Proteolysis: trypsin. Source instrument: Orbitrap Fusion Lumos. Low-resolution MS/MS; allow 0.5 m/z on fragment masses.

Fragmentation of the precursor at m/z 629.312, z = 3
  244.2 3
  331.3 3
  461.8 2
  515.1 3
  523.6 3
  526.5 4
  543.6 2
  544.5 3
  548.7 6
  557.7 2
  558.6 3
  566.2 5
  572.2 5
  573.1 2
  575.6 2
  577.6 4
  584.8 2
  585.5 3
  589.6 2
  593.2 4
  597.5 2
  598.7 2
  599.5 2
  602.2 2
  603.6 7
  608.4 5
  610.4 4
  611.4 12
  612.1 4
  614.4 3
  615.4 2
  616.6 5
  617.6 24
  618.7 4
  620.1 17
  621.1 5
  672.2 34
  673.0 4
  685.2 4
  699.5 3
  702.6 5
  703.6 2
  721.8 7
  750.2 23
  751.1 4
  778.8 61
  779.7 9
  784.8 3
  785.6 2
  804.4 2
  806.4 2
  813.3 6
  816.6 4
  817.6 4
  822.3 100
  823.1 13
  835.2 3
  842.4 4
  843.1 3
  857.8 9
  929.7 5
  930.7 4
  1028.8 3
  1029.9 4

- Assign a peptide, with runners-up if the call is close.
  {"DGASGGVASVYHIGPQGWK": "99%"}

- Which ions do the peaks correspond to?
  244.2  b3
331.3  b4
672.2  y6 or y12^2
750.2  y14^2
778.8  y15^2
822.3  y16^2
857.8  y17^2